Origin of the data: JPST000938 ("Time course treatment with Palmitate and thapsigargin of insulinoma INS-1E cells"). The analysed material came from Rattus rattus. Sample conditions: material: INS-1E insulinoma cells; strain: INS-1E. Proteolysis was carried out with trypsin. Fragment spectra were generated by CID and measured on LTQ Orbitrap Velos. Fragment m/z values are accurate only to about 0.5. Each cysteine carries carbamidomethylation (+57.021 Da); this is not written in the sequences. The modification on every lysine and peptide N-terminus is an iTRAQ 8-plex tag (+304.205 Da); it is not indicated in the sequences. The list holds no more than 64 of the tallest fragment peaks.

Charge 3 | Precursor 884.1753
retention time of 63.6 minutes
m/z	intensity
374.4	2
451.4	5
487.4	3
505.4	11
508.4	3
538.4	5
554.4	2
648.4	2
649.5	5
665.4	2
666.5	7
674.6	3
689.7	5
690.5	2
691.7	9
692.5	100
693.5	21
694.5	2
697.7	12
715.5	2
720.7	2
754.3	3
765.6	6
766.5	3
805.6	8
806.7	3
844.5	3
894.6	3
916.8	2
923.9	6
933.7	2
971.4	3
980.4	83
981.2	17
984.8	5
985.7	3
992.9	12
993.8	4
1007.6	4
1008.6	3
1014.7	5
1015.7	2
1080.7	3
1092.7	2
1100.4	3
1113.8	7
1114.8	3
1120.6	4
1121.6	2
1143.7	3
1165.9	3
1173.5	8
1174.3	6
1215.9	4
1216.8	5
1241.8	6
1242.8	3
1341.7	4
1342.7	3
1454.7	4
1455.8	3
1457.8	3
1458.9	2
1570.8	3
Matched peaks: [(451.4, "y1"), (508.4, "y2"), (692.5, "y4"), (805.6, "y5"), (933.7, "y6"), (1080.7, "y7"), (505.4, "b2"), (715.5, "b4"), (844.5, "b5"), (1014.7, "b7"), (1113.8, "b8"), (1241.8, "b9"), (1457.8, "b11"), (980.4, "b15 2+"), (674.6, "y4-H2O"), (487.4, "b2-H2O"), (697.7, "b4-H2O"), (693.5, "y4 iso1"), (806.7, "y5 iso1"), (1015.7, "b7 iso1"), (1114.8, "b8 iso1"), (1242.8, "b9 iso1"), (1458.9, "b11 iso1")]
Plausible peptides:
- SIPLEGLVQSELM[+15.9949]QLPSGK [0.90]
Monoisotopic mass: 2649.4873 Da
Intensity explained: 62%
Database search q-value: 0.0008
Measured neutral mass: 2649.504 Da